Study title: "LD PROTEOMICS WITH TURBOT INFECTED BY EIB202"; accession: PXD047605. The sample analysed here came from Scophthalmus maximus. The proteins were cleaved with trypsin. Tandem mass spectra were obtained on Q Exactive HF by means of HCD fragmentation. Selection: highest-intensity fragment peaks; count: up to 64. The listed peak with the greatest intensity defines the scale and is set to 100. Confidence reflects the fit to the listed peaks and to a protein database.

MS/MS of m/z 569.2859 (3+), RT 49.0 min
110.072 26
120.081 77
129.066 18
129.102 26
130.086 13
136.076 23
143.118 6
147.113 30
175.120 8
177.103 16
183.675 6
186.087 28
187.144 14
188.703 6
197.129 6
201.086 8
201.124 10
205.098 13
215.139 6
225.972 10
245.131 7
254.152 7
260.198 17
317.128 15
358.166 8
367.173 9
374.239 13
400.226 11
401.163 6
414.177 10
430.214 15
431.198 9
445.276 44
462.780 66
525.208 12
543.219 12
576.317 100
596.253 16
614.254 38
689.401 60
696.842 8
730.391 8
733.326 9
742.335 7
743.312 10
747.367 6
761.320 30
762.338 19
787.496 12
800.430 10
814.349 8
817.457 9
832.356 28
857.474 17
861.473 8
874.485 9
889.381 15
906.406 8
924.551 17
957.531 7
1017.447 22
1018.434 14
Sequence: EFHEAFAGQIMANLK
Chance of being right: 0.99
Runners-up: nothing close
Chemical formula: C77H116N20O22S
Calculated monoisotopic mass: 1704.8294 Da
Precursor error: +3.8 ppm
Explained intensity: 65%
Backbone bonds with an ion: 12 of 14
Peptide ends: one end was not made by the enzyme
Order not fixed by the main ion series: E1-H3
Annotation: [(110.072, "imm H"), (120.081, "imm F"), (129.066, "int(AG)"), (129.102, "y_1-H2O+"), (130.086, "y_1-NH3+"), (147.113, "y_1+"), (186.087, "int(GQ)"), (201.086, "int(EA)"), (245.131, "int(IM)"), (260.198, "y_2+"), (317.128, "int(MAN)"), (374.239, "y_3+"), (414.177, "b_3+"), (430.214, "int(GQIM)"), (445.276, "y_4+"), (525.208, "b_4-H2O+"), (543.219, "b_4+"), (576.317, "y_5+"), (614.254, "b_5+"), (689.401, "y_6+"), (733.326, "a_6+"), (743.312, "b_6-H2O+"), (761.320, "b_6+"), (800.430, "y_7-NH3+"), (814.349, "b_7-H2O+"), (817.457, "y_7+"), (832.356, "b_7+"), (874.485, "y_8+"), (889.381, "b_8+"), (1017.447, "b_9+")]